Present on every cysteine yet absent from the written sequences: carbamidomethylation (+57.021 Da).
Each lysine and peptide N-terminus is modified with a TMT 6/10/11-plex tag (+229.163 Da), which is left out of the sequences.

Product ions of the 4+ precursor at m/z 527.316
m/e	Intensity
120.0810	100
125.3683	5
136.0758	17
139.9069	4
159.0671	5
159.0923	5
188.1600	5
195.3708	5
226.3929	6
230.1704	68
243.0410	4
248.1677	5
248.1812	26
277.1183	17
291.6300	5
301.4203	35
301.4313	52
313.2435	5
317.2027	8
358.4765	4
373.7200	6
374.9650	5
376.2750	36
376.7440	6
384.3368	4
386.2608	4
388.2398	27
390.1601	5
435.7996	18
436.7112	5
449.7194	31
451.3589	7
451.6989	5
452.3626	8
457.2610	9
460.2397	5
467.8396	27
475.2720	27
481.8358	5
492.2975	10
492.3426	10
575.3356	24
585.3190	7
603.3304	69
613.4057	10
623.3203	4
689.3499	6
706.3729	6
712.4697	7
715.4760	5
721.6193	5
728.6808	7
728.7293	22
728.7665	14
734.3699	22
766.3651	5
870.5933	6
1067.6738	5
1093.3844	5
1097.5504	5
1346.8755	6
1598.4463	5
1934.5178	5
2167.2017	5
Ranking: {"SASQMFELIHKK": 0.99}
PTMs: only the fixed ones
Elemental formula: C87[13C]12H163N20[15N]3O24S
Calculated monoisotopic mass: 2105.2276 Da
Explained intensity: 50%
Bond coverage: 9 of 11
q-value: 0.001
Source protein: Disheveled-associated activator of morphogenesis 2 (Daam2, Q80U19)
Species: Mus musculus
Observed mass: 2105.235 Da
Order taken from the database: E7-L8, H10-K11
Labelled peaks: 120.0810 F immonium, 230.1704 cleaved tag, 317.2027 b1, 376.2750 y1, 388.2398 b2, 435.7996 y3(2+), 457.2610 b3-H2O, 475.2720 b3, 492.3426 y4(2+), 575.3356 a4, 585.3190 b4-H2O, 603.3304 b4, 613.4057 y6(2+), 706.3729 a5, 734.3699 b5, 870.5933 y3

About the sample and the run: Source species: Mus musculus. The sample: run type: fraction series; material: hippocampus; time: 12 months of age; extract: RIPA-insoluble fraction (8 M urea, 2% SDS); tmt mix: wild type and N40K transgenic; fraction: 33. Protease: trypsin. Spectra from Q Exactive HF, fragmentation method HCD.